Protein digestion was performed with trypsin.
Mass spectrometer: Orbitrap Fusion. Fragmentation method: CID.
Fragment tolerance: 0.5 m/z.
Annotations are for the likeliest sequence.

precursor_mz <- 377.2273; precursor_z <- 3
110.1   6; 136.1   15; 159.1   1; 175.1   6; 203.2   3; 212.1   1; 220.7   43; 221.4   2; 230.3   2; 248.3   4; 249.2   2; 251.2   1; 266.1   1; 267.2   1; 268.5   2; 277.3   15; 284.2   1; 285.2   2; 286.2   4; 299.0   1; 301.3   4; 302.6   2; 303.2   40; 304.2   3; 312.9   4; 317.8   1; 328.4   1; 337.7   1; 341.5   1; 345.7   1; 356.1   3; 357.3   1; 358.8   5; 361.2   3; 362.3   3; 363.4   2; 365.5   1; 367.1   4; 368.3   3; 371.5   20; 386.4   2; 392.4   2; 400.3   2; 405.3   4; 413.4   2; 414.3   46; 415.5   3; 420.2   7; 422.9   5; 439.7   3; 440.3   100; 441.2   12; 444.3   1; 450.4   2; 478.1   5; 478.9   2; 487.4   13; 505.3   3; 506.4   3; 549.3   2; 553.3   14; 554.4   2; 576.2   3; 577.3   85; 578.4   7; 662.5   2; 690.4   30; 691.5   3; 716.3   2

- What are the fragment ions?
  y(1) 175.1, y(2) 303.2, y(3) 440.3, y(3)²⁺ 220.7, y(4) 553.3, y(5)²⁺ 358.8, b(1) 301.3, b(3) 577.3, b(4) 690.4, y(2)-H2O 285.2, y(2)-NH3 286.2, y(4)²⁺ or y(6)³⁺ 277.3, b(2) or b(5)²⁺ 414.3, prec-H2O³⁺ 371.5, Imm-H 110.1, Imm-Y 136.1, y(3) M+1 441.2, y(4) M+1 554.4, b(3) M+1 578.4, b(4) M+1 691.5

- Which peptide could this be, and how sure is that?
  {"[TMT6plex]-ALYIHQR": "firm"}